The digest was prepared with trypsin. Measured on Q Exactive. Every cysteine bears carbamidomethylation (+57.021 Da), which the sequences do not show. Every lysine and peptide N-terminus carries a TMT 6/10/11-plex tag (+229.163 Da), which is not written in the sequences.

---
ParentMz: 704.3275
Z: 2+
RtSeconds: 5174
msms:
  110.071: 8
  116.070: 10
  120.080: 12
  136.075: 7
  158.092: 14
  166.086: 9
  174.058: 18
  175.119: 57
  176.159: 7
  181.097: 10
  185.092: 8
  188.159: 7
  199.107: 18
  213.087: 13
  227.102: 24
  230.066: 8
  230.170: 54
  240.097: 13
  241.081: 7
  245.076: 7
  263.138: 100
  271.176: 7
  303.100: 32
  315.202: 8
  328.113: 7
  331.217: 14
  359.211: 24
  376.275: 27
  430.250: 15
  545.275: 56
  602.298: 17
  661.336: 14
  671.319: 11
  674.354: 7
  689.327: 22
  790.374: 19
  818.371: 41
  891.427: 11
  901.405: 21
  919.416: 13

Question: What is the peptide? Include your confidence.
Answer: EADGSETPEPF, 99%

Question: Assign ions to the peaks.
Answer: 120.080 Imm-F | 166.086 y1 | 181.097 int TP-H2O | 199.107 int TP | 227.102 int PE | 230.170 cleaved tag | 263.138 y2 | 331.217 a1 | 359.211 b1 | 430.250 b2 | 545.275 b3 | 602.298 b4 | 661.336 a5 | 671.319 b5-H2O | 689.327 b5 | 790.374 a6 | 818.371 b6 | 891.427 a7 | 901.405 b7-H2O | 919.416 b7

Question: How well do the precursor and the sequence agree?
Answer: The computed m/z is 704.3275; the error is therefore 0.0 ppm.

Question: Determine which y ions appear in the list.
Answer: y1 and y2.

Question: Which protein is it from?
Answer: Staphylococcal nuclease domain-containing protein 1 (SND1, Q7KZF4), residues 234 to 244.